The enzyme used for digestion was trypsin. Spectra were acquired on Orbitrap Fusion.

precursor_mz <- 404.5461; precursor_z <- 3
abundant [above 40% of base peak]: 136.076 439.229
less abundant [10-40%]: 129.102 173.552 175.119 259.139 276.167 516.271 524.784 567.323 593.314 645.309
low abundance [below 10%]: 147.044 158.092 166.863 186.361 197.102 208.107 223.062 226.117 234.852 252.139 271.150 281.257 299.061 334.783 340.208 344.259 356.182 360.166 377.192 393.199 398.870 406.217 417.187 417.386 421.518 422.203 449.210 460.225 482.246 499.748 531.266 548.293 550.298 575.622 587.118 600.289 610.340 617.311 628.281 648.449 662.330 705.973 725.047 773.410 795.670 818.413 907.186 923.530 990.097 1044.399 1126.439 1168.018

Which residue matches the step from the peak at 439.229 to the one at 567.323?
The match is lysine (K): gap 128.094, residue mass 128.095.

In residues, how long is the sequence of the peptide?
Residues: 10.

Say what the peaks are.
Y immonium (136.08), y1-NH3 (158.09), y1 (175.12), y2-NH3 (259.14), int. GRG (271.15), y2 (276.17), b3-NH3 (360.17), b3 (377.19), prec-NH3^3 (398.87), b4-NH3 (417.19), y3-NH3 (422.20), y3 (439.23), b8-NH3^2 (460.23), y9-NH3^2 (516.27), y9^2 (524.78), b5 (531.27), y4-NH3 (550.30), y4 (567.32), a6 (617.31), b6-NH3 (628.28), b6 (645.31), b7 (773.41), y7-NH3 (818.41)

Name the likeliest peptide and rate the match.
YGRGPNKYTR - secure

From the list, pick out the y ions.
y1, y2, y3, y4 and y9.

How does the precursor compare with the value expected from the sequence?
The computed m/z is 404.5475; the error is therefore -3.5 ppm.

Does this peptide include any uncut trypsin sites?
2 skipped, after R3 and K7.